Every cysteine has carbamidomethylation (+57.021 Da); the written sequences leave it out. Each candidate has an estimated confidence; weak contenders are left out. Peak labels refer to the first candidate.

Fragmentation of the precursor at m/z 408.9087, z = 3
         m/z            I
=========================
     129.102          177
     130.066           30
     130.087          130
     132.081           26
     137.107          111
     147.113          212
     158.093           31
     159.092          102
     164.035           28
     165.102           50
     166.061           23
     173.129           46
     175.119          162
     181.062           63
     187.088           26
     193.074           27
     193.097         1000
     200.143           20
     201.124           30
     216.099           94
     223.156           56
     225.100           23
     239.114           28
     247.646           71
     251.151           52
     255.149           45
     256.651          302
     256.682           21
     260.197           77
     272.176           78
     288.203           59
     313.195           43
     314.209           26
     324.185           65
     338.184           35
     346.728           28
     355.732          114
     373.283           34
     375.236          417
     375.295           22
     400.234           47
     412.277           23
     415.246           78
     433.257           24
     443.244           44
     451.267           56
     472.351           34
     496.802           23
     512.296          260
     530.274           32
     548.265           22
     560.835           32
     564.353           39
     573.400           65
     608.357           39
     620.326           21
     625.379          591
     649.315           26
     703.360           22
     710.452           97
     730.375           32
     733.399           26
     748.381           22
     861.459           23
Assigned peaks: y1 at 147.113 | y2 at 260.197 | y3 at 373.283 | y4 at 472.351 | y5 at 573.400 | y6 at 710.452 | y6++ at 355.732 | y7++ at 412.277 | b2 at 216.099 | y1-H2O at 129.102 | y1-NH3 at 130.087 | y6-H2O++ at 346.728 | y8-NH3++ at 496.802 | y9-NH3++ at 560.835 | immonium W at 159.092
Leading candidate: SQWIHTVLLK
Estimated confidence: 99%
Monoisotopic mass: 1223.7026 Da; Matched intensity: 22%; Backbone bonds with an ion: 8 of 9; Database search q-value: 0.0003; Neutral mass: 1223.704 Da; Residues the ladder does not order: S1-Q2

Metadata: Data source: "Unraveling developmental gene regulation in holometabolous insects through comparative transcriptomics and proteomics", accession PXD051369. Organism: Bombyx mori. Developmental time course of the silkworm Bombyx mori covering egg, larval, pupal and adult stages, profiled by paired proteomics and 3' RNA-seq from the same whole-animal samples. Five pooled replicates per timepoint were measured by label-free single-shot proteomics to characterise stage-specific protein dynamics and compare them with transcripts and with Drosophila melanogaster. Experimental condition: material: whole animal; time: pupa, day 3 post-pupation; stage: pupa. Cleavage enzyme: trypsin. Acquired on Orbitrap Exploris 480 with HCD.